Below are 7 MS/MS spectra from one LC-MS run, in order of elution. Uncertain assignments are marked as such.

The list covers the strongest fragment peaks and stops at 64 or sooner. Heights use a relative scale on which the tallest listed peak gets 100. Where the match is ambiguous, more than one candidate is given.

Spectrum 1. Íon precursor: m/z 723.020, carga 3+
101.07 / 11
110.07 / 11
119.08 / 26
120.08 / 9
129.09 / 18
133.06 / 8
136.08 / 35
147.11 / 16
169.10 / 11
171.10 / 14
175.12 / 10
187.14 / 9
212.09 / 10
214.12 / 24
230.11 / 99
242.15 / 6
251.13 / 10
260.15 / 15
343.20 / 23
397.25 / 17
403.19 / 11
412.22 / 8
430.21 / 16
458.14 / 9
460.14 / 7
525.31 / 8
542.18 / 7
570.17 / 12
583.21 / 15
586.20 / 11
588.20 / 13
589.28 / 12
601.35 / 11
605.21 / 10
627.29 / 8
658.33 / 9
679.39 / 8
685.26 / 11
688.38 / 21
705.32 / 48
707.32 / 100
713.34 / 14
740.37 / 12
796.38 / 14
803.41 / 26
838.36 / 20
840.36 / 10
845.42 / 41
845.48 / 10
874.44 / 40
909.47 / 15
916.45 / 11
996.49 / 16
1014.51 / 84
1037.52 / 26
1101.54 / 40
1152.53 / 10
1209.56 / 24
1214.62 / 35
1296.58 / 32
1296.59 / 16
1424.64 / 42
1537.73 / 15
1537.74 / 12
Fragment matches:
immonium Q: 101.07
immonium H: 110.07
immonium Y: 136.08
y_1+: 147.11
b_2+: 214.12
int(LGA): 242.15
y_3+: 397.25
y_4+: 525.31
y_5+: 688.38
y_6+: 803.41
y_7+: 874.44
b_11+: 1014.51
y_8+: 1037.52
y_9+: 1152.53
y_10+: 1209.56
y_11+: 1296.58
y_13+: 1424.64
y_14+: 1537.73
Best hit: VNNSTILGASGDYADYQHLK via the M+1 peak (0.98)

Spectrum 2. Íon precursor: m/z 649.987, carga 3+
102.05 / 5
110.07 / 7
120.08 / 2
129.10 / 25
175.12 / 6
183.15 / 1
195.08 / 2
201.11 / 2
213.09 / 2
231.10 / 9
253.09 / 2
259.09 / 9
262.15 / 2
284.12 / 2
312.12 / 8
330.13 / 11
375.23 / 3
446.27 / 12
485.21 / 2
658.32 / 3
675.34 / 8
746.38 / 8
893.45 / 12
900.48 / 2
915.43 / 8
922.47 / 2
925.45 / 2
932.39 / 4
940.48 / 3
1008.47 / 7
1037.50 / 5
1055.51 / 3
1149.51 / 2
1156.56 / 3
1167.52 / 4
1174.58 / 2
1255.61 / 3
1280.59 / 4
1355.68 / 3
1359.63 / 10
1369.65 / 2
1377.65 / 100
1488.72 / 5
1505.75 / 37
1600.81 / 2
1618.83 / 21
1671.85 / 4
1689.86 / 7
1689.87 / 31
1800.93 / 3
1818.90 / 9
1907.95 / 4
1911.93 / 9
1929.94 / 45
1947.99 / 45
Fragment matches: no assignments
Best hit: no reliable match

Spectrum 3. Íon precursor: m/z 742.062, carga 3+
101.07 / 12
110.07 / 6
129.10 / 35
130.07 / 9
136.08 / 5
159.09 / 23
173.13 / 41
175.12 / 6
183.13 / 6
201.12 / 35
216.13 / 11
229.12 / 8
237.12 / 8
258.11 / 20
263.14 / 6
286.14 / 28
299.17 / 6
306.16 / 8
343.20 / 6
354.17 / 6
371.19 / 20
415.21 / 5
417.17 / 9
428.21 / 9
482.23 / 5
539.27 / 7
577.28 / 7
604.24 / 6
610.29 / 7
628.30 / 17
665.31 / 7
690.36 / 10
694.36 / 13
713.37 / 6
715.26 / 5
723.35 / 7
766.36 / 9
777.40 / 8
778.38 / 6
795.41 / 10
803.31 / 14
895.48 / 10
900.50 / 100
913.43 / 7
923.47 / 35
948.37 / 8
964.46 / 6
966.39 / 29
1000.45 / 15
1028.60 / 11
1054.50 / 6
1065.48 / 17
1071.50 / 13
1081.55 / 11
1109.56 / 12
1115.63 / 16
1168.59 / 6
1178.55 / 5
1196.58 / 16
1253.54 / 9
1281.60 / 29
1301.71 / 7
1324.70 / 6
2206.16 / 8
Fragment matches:
immonium Q: 101.07
immonium W: 159.09
y_1+: 175.12
y_2+: 306.16
y_5+: 577.28
y_6+: 690.36
b_7+: 694.36
b_8-H2O+: 777.40
b_8-NH3+: 778.38
b_8+: 795.41
b_17++: 895.48
y_8+: 900.50
b_9+: 923.47
y_9+: 1028.60
a_10+: 1081.55
b_10+: 1109.56
y_10+: 1115.63
a_11+: 1168.59
b_11+: 1196.58
y_11+: 1301.71
b_12+: 1324.70
Best hit: RLQD[Dehydrated]GAATQWSKPLLAAEMR (0.80); else something unlisted (0.20)

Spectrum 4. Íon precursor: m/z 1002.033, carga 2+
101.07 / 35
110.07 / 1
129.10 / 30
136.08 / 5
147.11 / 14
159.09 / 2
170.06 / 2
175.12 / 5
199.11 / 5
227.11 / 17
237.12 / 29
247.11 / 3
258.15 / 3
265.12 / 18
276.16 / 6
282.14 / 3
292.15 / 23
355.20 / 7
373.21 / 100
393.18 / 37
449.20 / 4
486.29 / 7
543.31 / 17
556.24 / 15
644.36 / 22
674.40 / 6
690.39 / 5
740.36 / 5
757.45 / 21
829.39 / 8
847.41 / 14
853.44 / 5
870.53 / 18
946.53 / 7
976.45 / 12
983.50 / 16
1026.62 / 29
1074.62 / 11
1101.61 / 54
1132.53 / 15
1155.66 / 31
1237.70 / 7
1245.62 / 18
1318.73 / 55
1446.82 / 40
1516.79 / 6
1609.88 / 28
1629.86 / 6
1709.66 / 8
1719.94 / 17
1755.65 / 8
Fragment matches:
immonium Q: 101.07
immonium Y: 136.08
y_1+: 147.11
a_2+: 237.12
b_2-H2O+: 247.11
y_2-H2O+: 258.15
b_2+: 265.12
y_2+: 276.16
y_3-H2O+: 355.20
y_3+: 373.21
b_3+: 393.18
int(YEGV): 449.20
y_4+: 486.29
y_5+: 543.31
b_4+: 556.24
y_6+: 644.36
y_7+: 757.45
b_6-H2O+: 829.39
b_6+: 847.41
y_8+: 870.53
b_7+: 976.45
y_10+: 1026.62
b_9+: 1132.53
y_11+: 1155.66
b_10+: 1245.62
y_12+: 1318.73
y_13+: 1446.82
y_14+: 1609.88
b_14+: 1629.86
y_15-H2O+: 1719.94
Best hit: TYQYKYEGVILTGLPEK via the M+1 peak (0.99)

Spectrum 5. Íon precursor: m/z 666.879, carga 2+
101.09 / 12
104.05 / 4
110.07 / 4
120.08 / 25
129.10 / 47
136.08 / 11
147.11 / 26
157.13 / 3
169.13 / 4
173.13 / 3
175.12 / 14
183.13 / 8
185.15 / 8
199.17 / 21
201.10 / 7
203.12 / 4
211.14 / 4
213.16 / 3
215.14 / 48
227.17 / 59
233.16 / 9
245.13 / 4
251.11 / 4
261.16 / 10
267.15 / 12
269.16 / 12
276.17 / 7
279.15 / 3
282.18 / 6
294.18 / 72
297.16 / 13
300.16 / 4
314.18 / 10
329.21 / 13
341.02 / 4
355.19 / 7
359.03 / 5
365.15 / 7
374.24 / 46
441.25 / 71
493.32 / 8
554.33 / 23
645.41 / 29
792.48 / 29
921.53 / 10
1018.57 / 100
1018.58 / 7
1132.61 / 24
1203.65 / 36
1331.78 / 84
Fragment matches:
immonium F: 120.08
y_1+: 175.12
b_3-NH3+: 297.16
b_3+: 314.18
int(FLI): 374.24
y_5+: 645.41
y_6+: 792.48
y_7+: 921.53
y_8+: 1018.57
y_9+: 1132.61
y_10+: 1203.65
Best hit: KANPEFPFLIR via the M+1 peak (0.99)

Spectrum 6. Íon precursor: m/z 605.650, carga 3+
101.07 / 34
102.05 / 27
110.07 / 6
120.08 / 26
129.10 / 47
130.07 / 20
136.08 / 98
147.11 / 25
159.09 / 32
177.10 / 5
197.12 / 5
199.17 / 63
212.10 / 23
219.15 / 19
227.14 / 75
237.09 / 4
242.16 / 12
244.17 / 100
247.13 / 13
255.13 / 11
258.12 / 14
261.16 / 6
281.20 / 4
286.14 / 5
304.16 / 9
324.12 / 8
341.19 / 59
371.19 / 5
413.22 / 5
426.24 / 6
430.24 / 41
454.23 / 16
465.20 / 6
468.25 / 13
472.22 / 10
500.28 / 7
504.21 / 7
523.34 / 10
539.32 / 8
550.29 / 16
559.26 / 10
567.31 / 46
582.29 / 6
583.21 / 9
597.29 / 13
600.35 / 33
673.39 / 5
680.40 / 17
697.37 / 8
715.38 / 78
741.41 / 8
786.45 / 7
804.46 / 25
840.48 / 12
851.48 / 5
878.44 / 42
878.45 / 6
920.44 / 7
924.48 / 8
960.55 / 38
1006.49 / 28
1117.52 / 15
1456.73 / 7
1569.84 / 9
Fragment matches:
immonium Q: 101.07
immonium E: 102.05
immonium Y: 136.08
y_1+: 147.11
immonium W: 159.09
int(NP): 212.10
y_2-NH3+: 227.14
y_2+: 244.17
int(N[Deamidated]GI): 286.14
int(EIQ): 371.19
y_3-NH3+: 413.22
y_3+: 430.24
int(LNPE): 454.23
int(PEIQ): 468.25
int(N[Deamidated]GIW): 472.22
b_5-NH3+: 550.29
y_9-H2O++: 559.26
b_5+: 567.31
int(PEIQE): 597.29
y_5+: 600.35
b_6+: 680.40
y_6+: 715.38
y_7+: 878.44
Best hit: ILNPEIQEYN[Deamidated]GIWPK (0.90)

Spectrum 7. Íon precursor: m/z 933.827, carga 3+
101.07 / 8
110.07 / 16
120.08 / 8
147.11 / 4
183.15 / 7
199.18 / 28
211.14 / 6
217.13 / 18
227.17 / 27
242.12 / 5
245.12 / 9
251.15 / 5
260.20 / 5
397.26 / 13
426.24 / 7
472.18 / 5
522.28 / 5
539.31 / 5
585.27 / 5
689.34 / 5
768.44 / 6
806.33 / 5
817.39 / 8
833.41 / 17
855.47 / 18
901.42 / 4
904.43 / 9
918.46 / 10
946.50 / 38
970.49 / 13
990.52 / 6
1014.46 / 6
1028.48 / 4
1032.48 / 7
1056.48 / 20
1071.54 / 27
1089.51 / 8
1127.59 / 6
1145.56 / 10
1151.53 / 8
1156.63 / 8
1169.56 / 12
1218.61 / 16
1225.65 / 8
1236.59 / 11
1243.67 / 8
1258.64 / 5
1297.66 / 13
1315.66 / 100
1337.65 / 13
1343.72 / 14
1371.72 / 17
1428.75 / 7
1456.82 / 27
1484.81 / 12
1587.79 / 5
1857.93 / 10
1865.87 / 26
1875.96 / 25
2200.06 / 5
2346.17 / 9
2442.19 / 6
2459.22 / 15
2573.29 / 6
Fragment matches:
immonium Q: 101.07
immonium H: 110.07
immonium F: 120.08
y_1+: 147.11
a_2+: 199.18
int(IP): 211.14
b_2+: 227.17
int(IH): 251.15
y_2+: 260.20
y_3+: 397.26
int(PLSQ): 426.24
int(PLSQL): 539.31
y_7+: 768.44
b_7+: 833.41
y_8+: 855.47
b_8+: 946.50
y_9+: 970.49
y_10+: 1071.54
b_10+: 1156.63
y_11+: 1218.61
b_11-H2O+: 1225.65
b_11+: 1243.67
y_12-H2O+: 1297.66
y_12+: 1315.66
a_12+: 1343.72
b_12+: 1371.72
y_13+: 1428.75
a_13+: 1456.82
b_13+: 1484.81
y_21+: 2346.17
y_22-H2O+: 2442.19
y_23+: 2573.29
Best hit: LLINNNEIPLSQLPFTDSSGNIHIK + a sodium ion in place of a proton (+21.982 Da) (site open) (0.90)

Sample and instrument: The sample comes from Acipenser baerii. Enzymatic digestion was performed using trypsin. The instrument used was Orbitrap Exploris 480.